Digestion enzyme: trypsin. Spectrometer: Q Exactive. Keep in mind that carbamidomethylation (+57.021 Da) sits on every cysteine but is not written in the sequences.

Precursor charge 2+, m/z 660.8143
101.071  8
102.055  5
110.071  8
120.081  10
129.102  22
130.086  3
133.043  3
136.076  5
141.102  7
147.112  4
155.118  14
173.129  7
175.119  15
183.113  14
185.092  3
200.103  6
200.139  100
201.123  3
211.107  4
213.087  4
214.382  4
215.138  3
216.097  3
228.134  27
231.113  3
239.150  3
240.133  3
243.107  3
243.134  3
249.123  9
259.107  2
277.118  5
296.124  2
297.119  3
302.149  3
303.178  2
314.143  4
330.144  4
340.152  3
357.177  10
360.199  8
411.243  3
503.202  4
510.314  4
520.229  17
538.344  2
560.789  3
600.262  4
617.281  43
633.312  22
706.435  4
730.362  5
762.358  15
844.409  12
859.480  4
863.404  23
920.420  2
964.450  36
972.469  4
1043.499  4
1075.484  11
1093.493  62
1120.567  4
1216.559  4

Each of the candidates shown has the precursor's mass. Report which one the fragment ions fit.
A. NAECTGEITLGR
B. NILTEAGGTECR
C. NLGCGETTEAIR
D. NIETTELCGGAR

Answer: D

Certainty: 99%
Peak annotations: y1 175.119 | y3 303.178 | y4 360.199 | y5 520.229 | y6 633.312 | y7 762.358 | y8 863.404 | y9 964.450 | y10 1093.493 | b2 228.134 | b3 357.177 | y5-NH3 503.202 | b2-NH3 211.107 | b3-NH3 340.152 | a2 200.139 | internal IE-CO 215.138 | internal IE 243.134 | immonium E 102.055 | immonium C(cam) 133.043